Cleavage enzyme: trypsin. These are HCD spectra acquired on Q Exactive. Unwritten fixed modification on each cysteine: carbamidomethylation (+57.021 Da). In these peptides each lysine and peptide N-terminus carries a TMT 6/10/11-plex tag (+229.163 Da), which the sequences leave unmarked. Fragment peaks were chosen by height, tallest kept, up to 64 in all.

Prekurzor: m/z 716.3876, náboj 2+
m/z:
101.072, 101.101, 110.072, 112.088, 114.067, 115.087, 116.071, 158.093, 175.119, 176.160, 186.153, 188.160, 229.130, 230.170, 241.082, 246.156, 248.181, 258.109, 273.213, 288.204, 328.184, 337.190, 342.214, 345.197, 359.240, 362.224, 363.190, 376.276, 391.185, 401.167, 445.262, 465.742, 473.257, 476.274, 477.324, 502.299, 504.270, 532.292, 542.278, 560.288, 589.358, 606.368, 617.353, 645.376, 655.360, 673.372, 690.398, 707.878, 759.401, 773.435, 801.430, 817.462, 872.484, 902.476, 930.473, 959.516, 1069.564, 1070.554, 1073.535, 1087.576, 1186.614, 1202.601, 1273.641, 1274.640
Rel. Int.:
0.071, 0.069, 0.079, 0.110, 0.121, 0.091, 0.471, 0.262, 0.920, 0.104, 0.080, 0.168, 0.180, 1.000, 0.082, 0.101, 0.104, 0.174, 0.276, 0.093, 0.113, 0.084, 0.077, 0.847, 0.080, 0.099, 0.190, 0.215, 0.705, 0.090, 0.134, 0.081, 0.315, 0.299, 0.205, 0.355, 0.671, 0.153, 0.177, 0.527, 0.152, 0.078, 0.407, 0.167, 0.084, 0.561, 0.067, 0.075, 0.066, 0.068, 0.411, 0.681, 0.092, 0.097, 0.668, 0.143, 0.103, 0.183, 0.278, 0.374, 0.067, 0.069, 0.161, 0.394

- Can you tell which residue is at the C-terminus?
  Arginine [R].

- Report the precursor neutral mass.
  1430.761 Da, where the mass equals 2 times (m/z − 1.00728).

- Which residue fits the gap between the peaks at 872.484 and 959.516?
  Gap 87.032: serine (S), residue mass 87.032.

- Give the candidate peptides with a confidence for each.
  DQSLQEE[Methyl]LAR - probable, 90%

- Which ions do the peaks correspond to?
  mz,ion
230.17,whole tag
175.12,y1+
345.20,b1+
930.47,b6+
673.37,b4+
560.29,b3+
801.43,b5+
1087.58,y9+
502.30,y4+
473.26,b2+
1073.54,b7+
158.09,y1-NH3+
1070.55,y9-NH3+
229.13,y2-NH3+
542.28,b3-H2O+
258.11,QE internal
645.38,a4+
532.29,a3+
959.52,y8+
445.26,a2+
328.18,E[Methyl]LA internal
112.09,immonium R-NH3
1069.56,y9-H2O+
246.16,y2+
902.48,a6+
872.48,y7+
401.17,QEE[Methyl] internal
655.36,b4-H2O+
359.24,y3+
342.21,y3-NH3+
707.88,precursor-NH3++
101.07,immonium Q
773.44,a5+
1186.61,b8+
759.40,y6+